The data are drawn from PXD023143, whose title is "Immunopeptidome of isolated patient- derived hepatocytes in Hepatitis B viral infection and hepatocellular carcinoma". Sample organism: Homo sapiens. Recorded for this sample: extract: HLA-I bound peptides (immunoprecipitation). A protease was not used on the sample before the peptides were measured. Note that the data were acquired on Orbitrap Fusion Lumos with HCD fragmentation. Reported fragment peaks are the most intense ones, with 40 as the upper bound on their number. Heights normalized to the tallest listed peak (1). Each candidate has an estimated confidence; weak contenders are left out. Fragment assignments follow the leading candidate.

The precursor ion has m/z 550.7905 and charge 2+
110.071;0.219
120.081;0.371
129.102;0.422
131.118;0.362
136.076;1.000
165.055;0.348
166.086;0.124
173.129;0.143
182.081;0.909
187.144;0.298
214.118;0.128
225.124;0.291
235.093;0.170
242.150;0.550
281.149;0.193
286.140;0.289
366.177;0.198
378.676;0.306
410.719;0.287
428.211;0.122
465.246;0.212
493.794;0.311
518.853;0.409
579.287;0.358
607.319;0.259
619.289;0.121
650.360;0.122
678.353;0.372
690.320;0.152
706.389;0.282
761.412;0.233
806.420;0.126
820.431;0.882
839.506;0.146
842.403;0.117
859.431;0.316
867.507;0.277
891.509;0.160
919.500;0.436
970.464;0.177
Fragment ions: {"182.081": "y1+", "281.149": "y2+", "859.431": "y7+", "242.150": "b2+", "607.319": "b5+", "706.389": "b6+", "820.431": "b7+", "410.719": "b7++", "919.500": "b8+", "842.403": "y7-NH3+", "970.464": "y8-NH3+", "225.124": "b2-NH3+", "891.509": "a8+", "214.118": "internal-VN", "366.177": "internal-LDH", "465.246": "internal-LDHV", "110.071": "imm H", "136.076": "imm Y"}
ID: LQLDHVNVY [99%]
Chemical formula: C50H77N13O15 | Bonds covered: 5 of 8 | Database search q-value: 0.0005 | Protein match: Ras-associated and pleckstrin homology domains-containing protein 1 (RAPH1, Q70E73) | Protein positions: 443-451